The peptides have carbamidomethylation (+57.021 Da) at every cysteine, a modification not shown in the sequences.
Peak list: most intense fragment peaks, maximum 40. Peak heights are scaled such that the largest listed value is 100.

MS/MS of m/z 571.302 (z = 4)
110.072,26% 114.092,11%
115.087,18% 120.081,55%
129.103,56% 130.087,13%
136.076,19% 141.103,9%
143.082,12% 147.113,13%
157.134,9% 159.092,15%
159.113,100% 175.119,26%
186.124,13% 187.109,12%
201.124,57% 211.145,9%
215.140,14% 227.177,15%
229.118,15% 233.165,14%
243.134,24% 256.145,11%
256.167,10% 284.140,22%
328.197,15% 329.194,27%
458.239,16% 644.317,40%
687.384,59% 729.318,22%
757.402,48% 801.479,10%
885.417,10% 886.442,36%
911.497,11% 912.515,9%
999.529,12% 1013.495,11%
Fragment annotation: 147.113 y1 +K, 687.384 y6, 187.109 b2 +SV, 129.103 y1-H2O, 130.087 y1-NH3, 328.197 y3-H2O, 159.113 a2, 120.081 immonium F, 159.092 immonium W
Suggested sequence: SVGDRVEGDVGKPWLPPFAQK (uncertain)
Neutral mass: 2281.179 Da

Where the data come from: Species of origin: Neurospora crassa. Sample details: strain: FGSC 2489; genotype: wild type; medium: Vogel's salts, pre-grown on 2% sucrose; treatment: cellobiose; dose: 0.5%; time: 2 minute. enzyme=trypsin. Acquisition was done on Q Exactive.